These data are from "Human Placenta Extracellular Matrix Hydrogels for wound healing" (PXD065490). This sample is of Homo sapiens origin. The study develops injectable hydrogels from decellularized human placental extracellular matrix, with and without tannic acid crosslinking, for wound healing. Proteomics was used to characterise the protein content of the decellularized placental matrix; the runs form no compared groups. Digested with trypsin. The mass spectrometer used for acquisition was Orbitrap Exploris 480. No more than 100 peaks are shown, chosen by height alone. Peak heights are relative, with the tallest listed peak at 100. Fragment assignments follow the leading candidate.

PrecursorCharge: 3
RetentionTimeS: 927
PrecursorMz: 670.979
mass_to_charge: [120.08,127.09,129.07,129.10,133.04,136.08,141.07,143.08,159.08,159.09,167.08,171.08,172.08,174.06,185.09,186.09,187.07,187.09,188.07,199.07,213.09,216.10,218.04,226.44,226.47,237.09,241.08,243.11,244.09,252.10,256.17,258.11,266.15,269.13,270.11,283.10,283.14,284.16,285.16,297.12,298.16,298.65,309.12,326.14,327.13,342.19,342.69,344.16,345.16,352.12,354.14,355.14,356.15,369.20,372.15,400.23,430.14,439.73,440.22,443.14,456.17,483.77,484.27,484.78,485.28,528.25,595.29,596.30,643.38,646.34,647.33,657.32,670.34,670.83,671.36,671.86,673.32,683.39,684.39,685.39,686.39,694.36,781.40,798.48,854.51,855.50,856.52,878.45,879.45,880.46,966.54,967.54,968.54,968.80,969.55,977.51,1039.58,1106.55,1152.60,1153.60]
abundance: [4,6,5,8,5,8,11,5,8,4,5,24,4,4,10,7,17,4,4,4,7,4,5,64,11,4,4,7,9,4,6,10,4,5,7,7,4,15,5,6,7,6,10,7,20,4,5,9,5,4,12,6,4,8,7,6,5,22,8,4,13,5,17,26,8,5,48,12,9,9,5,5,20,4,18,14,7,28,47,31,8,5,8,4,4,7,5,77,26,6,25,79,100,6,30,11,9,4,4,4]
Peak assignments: 369.20 -> y3 | 595.29 -> y5 | 298.16 -> y5++ | 694.36 -> y6 | 781.40 -> y7 | 878.45 -> y8 | 439.73 -> y8++ | 977.51 -> y9 | 1106.55 -> y10 | 199.07 -> b2-H2O | 327.13 -> b3-H2O | 456.17 -> b4-H2O | 266.15 -> int(VPS-H2O) | 284.16 -> int(VPS) | 133.04 -> imm C(cam) | 285.16 -> int(VPS) 13C | 440.22 -> y8++ 13C | 596.30 -> y5 13C | 879.45 -> y8 13C | 880.46 -> y8 13C2
Candidate peptides:
1. ESQELC(cam)GTEVPSVPEHGR | 0.90
PTMs: carbamidomethylation on C6
Chemical formula: C82H131N25O32S
Share of listed intensity explained: 25%
Cleavages seen: 7 of 17
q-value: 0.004
Source protein: Alpha-2-macroglobulin (A2M, P01023)
Position in protein: 878-895
Precursor neutral mass: 2009.915 Da